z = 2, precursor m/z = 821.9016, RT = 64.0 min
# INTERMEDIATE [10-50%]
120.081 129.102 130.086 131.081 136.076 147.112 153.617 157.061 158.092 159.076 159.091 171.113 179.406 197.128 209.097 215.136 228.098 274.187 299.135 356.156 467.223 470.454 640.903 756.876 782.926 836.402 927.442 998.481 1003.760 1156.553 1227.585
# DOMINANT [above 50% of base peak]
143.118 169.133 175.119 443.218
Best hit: GLSSAASAANAAIDHMR (90%)
Calculated mass: 1641.7893 Da
Precursor error: -0.4 ppm
Bond coverage: 7 of 16
Observed mass: 1641.789 Da
Stretches of unproven order: G1-L2, S3-A5, S7-A8, N10-D14, H15-M16
Interpreted peaks: y1 175.119; y3 443.218; y8 927.442; y9 998.481; y11 1156.553; y12 1227.585; b2 171.113; y1-NH3 158.092; a2 143.118

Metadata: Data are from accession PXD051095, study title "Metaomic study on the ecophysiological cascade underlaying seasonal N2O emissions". Sample details: organism: wastewater treatment plant microbial community; extract: total protein, tryptic peptides. The digesting enzyme was trypsin. Tandem mass spectra were obtained on Q Exactive Plus by means of HCD fragmentation.